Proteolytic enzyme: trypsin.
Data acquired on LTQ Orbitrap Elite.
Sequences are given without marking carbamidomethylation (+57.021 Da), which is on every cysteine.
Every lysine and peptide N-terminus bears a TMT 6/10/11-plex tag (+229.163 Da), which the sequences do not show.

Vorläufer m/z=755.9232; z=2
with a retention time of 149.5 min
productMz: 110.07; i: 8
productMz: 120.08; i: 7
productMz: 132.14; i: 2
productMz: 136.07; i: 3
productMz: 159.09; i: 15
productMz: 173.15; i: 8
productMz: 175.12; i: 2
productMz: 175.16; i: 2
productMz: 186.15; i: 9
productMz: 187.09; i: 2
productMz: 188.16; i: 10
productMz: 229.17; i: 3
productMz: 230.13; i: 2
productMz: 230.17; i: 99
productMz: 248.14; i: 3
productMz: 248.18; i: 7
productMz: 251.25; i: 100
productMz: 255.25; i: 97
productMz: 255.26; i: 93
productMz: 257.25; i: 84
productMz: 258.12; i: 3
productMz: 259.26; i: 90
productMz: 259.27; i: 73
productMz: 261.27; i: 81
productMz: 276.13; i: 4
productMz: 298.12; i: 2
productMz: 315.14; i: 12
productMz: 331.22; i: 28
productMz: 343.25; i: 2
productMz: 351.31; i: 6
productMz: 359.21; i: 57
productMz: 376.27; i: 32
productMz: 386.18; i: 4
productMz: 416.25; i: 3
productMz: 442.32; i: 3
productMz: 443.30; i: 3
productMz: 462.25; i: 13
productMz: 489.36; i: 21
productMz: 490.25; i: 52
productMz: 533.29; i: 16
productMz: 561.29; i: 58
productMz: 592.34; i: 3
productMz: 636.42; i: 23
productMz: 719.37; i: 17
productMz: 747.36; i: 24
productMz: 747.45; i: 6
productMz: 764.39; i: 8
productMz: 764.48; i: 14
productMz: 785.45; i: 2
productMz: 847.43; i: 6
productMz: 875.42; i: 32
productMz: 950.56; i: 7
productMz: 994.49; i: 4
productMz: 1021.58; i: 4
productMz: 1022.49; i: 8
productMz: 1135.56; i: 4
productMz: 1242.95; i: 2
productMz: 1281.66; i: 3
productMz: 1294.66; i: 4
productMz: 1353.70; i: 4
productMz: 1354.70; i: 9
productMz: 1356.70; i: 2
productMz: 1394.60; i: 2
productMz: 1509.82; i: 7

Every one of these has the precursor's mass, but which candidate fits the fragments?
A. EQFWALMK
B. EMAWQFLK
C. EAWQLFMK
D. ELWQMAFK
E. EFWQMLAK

B
Match counts for b and y ions: 3 for A, 12 for B, 3 for C, 3 for D and 3 for E.

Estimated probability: 0.99
Matched peaks:
* 376.27 = y1
* 489.36 = y2
* 636.42 = y3
* 764.48 = y4
* 950.56 = y5
* 359.21 = b1
* 490.25 = b2
* 561.29 = b3
* 747.36 = b4
* 875.42 = b5
* 1022.49 = b6
* 1135.56 = b7
* 747.45 = y4-17
* 331.22 = a1
* 462.25 = a2
* 533.29 = a3
* 719.37 = a4
* 847.43 = a5
* 386.18 = int. AWQ
* 120.08 = immonium F
* 159.09 = immonium W
* 230.17 = intact tag